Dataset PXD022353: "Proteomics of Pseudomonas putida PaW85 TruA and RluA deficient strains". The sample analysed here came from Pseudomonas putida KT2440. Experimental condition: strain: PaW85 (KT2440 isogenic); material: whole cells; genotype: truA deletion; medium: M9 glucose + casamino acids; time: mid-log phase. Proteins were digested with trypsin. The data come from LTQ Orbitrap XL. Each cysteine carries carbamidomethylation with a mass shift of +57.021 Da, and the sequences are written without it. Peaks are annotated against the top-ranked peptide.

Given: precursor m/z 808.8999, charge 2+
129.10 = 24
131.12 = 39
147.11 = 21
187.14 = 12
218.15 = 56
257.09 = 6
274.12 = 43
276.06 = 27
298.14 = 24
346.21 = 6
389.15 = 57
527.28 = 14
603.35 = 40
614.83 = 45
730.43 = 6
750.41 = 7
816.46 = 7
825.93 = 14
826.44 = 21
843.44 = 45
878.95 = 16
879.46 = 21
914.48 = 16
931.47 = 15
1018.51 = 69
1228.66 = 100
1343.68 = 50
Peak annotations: 147.11: y1, 218.15: y2, 346.21: y3, 603.35: y6, 816.46: y8, 1018.51: y10, 1228.66: y12, 614.83: y12^2, 1343.68: y13, 274.12: b2, 389.15: b3, 129.10: y1-18, 276.06: internal CD
Peptide: LCDPLSDNVGTVQAK [0.99]
PTMs: only the fixed ones
Elemental formula: C67H113N19O25S
Monoisotopic mass: 1615.7876 Da
Precursor mass error: -1.4 ppm
Intensity explained: 68%
Bonds covered: 8 of 14
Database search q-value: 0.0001
Protein's organism: Pseudomonas putida